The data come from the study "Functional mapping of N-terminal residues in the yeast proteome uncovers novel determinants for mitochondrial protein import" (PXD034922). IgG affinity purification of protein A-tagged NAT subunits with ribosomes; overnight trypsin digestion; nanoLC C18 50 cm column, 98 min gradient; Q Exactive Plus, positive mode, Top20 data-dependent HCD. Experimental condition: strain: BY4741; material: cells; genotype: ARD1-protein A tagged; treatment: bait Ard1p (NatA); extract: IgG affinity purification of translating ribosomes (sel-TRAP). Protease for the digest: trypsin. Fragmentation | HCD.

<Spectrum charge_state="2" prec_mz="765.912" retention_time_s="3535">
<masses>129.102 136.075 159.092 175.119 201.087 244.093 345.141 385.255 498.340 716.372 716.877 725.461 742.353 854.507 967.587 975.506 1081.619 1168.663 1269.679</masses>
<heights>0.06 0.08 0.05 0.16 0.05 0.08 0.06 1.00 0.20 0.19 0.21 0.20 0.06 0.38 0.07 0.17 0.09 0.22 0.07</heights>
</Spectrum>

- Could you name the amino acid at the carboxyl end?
  Arginine (R).

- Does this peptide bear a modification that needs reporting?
  No modification to report.

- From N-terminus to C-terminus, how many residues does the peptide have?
  It has 14 residues.

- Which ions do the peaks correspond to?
  y1+ +R at 175.119, y3+ +PL at 385.255, y4+ +I at 498.340, y6+ +NL at 725.461, y7+ +E at 854.507, y8+ +L at 967.587, y9+ +N at 1081.619, y10+ +S at 1168.663, b3-H2O+ at 244.093, b4-H2O+ at 345.141

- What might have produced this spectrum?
  SSSTSNLENLIPLR
ID confidence: very strong

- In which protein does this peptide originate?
  Ubiquitin ligase-binding protein BUL1 (BUL1, P48524), residues 193 to 206.